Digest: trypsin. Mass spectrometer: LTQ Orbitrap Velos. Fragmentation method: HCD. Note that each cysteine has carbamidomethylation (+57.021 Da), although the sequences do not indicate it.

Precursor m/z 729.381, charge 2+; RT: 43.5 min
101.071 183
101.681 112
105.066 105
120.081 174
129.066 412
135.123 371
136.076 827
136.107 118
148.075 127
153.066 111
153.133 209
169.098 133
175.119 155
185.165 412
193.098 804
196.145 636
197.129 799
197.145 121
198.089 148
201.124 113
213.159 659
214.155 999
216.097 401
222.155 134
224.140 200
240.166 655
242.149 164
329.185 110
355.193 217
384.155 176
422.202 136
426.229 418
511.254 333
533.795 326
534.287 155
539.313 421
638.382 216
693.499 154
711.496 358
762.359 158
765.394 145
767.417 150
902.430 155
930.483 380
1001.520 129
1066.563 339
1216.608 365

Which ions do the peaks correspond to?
{"153.133": "y1 +K(+6)", "240.166": "y2 +S", "355.193": "y3 +D", "426.229": "y4 +A", "539.313": "y5 +L", "638.382": "y6 +V", "767.417": "y7 +E", "930.483": "y8 +Y", "1001.520": "y9 +A", "1216.608": "y11 +SQ", "242.149": "b2 +QI", "329.185": "b3 +S", "135.123": "y1-H2O", "136.107": "y1-NH3", "222.155": "y2-H2O", "224.140": "b2-H2O", "511.254": "b5-NH3", "902.430": "b8-NH3", "101.071": "a1", "214.155": "a2", "185.165": "internal VL-CO", "198.089": "internal SQ-H2O", "201.124": "internal IS", "213.159": "internal VL", "216.097": "internal SQ", "136.076": "Imm-Y"}

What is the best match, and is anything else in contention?
QISQAYEVLADSK(+6)
ID confidence: confident, 99%

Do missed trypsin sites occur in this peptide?
Missed cleavages: none.